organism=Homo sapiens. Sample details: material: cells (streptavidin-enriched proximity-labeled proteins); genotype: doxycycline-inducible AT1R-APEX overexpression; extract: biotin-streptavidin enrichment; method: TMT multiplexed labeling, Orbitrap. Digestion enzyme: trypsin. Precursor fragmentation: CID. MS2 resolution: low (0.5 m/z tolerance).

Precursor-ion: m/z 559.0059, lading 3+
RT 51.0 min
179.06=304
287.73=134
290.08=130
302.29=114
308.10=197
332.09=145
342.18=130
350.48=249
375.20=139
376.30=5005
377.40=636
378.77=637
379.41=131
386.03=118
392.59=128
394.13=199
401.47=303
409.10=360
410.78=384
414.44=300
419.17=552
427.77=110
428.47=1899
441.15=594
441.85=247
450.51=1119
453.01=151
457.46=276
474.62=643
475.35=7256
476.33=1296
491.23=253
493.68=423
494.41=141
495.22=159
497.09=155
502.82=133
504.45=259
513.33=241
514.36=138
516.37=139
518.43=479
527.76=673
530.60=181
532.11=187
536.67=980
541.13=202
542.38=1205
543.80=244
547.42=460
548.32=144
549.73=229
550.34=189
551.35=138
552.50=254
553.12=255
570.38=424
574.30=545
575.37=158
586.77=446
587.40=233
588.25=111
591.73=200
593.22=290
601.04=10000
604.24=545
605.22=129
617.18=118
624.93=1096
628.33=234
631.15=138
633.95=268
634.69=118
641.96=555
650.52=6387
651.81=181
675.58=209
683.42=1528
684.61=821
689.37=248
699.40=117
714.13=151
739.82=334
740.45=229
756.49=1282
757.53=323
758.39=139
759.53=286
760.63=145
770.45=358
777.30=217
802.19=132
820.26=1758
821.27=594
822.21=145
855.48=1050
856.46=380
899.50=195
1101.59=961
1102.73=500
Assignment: (+229.16)-NILLSESDVVK(+229.16) (high)
Mods: a TMT 6/10/11-plex tag on the N-terminus and a TMT 6/10/11-plex tag on K11 | Elemental formula: C69[13C]8H133N15[15N]2O23 | Mass error: -0.6 ppm | Explained intensity: 57% | Bond coverage: 8 of 10 | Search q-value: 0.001 | Protein match: Vascular endothelial growth factor receptor 3 (FLT4, P35916) | Protein positions: 1042-1052 | Neutral mass: 1673.996 Da
Ions assigned: 376.30: y1, 475.35: y2, 689.37: y4, 570.38: b3, 683.42: b4, 770.45: b5, 450.51: b6^2+, 1101.59: b8, 601.04: b9^2+, 650.52: b10^2+, 542.38: a3 or b8-H2O^2+, 377.40: y1 iso1, 476.33: y2 iso1, 684.61: b4 iso1, 1102.73: b8 iso1